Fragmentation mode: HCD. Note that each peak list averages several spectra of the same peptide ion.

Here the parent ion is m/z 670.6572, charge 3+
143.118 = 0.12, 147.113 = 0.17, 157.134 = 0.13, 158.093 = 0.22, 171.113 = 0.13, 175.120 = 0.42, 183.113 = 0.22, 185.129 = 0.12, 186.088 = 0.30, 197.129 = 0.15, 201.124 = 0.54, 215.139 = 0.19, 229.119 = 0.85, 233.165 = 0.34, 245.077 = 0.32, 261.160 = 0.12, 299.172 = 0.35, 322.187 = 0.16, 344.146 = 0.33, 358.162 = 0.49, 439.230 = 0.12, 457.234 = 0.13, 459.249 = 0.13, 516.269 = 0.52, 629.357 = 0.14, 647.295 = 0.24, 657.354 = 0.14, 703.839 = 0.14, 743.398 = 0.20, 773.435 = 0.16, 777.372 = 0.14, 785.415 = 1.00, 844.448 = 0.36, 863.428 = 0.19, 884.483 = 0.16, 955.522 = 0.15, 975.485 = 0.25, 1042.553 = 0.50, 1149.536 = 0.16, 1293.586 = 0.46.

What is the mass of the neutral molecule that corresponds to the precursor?
By the relation M = (m/z − 1.00728) × 3, M is 2008.950 Da.

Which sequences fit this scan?
IDEVFIGSC(+71.04)MTNIGHFR
Est. probability: 99%

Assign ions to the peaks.
175.120 (y1), 322.187 (y2), 459.249 (y3), 516.269 (y4), 629.357 (y5), 743.398 (y6), 844.448 (y7), 975.485 (y8), 1149.536 (y9), 1293.586 (y11), 647.295 (y11(2+)), 703.839 (y12(2+)), 777.372 (y13(2+)), 229.119 (b2), 358.162 (b3), 457.234 (b4), 158.093 (y1-17), 201.124 (a2), 143.118 (internal IG-28), 171.113 (internal IG), 233.165 (internal FI-28), 245.077 (internal DE), 261.160 (internal FI), 344.146 (internal DEV)

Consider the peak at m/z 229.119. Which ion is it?
m/z 229.119 = b2; the first 2 residues (ID), charge 1+.

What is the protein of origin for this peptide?
Aconitate hydratase B (acnB, P36683), residues 702 to 718.

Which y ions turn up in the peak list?
y1, y2, y3, y4, y5, y6, y7, y8, y9, y11, y12 and y13.